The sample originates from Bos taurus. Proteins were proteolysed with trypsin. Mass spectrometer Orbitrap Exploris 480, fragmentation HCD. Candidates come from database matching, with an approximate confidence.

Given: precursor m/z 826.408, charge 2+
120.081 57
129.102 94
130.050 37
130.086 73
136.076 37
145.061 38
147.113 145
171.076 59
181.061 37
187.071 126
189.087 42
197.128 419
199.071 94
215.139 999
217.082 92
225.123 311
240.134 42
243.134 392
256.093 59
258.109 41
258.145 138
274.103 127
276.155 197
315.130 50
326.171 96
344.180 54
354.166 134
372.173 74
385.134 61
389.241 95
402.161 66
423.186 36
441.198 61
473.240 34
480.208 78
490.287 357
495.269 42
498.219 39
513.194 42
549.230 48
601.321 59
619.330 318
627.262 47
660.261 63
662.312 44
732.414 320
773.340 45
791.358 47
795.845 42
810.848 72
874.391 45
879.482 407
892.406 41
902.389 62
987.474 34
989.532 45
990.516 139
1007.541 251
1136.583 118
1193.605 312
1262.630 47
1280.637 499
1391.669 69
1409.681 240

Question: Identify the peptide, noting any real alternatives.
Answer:
1) ELESGEQFLETIEK (confidence 99%)

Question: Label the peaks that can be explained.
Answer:
120.08,imm. F
129.10,y1-H2O
130.09,y1-NH3
145.06,internal-SG
147.11,y1
187.07,internal-GE
189.09,internal-ES-CO
199.07,internal-ES-H2O
215.14,a2
217.08,internal-ES
225.12,b2-H2O
243.13,b2
256.09,internal-ESG-H2O
258.11,internal-EQ
258.15,y2-H2O
274.10,internal-ESG
276.16,y2
315.13,internal-GEQ
344.18,a3
354.17,b3-H2O
372.17,b3
389.24,y3
402.16,internal-SGEQ
441.20,b4-H2O
490.29,y4
495.27,y8-H2O++
498.22,b5-H2O
601.32,y5-H2O
619.33,y5
627.26,b6-H2O
732.41,y6
879.48,y7
902.39,b8-H2O
989.53,y8-H2O
990.52,y8-NH3
1007.54,y8
1136.58,y9
1193.61,y10
1262.63,y11-H2O
1280.64,y11
1391.67,y12-H2O
1409.68,y12

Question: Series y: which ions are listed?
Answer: y1, y2, y3, y4, y5, y6, y7, y8, y9, y10, y11 and y12.

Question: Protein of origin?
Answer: Phosducin (PDC, P19632), residues 116 to 129.

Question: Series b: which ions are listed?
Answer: b2 and b3.

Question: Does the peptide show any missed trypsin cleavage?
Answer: No missed cleavages.